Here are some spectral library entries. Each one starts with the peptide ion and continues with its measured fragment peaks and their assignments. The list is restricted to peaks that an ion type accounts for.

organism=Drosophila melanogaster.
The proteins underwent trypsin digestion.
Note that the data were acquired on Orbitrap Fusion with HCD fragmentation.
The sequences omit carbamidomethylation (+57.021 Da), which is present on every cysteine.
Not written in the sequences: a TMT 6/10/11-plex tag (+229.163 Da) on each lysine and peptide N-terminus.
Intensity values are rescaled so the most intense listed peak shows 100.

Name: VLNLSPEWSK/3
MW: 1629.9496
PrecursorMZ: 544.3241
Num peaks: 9
159.091 18 W immonium
230.169 22 tag ion
329.239 26 b1
376.276 33 y1
463.307 42 y2
556.366 100 b3
649.386 52 y3
756.482 25 b5
778.430 34 y4
How sure: 0.99